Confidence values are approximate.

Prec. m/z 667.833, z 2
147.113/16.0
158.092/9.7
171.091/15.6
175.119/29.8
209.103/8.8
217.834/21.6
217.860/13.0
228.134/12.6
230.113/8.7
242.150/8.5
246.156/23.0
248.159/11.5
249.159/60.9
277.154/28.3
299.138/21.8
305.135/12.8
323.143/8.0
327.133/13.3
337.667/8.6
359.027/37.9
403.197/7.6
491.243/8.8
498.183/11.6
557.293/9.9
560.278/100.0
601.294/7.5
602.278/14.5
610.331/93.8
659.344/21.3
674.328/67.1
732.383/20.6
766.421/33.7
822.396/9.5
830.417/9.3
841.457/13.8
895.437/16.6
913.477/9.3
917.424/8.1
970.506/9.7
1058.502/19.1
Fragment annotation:
147.113,y1+
248.159,y2+
249.159,a2+
277.154,b2+
491.243,y4+
601.294,y5-H2O+
602.278,y5-NH3+
732.383,y6+
895.437,y7+
1058.502,y8+
Peptide matches:
  LYYYIQQDTK	99%
Chemical formula: C63H91N13O19
Monoisotopic mass: 1333.6554 Da
Matched intensity: 24%
Residues whose order the peaks leave open: L1-Y2, I5-Q6, Q7-D8

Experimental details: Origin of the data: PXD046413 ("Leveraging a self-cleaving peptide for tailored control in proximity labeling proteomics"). The sample was obtained from Homo sapiens. Sample details: material: cells; extract: streptavidin pull-down of biotinylated proteins. The enzyme used for digestion was trypsin. Instrument = Q Exactive HF. Peaks come from MaxQuant's processed lists, in which most multiply charged fragments are given as 1+.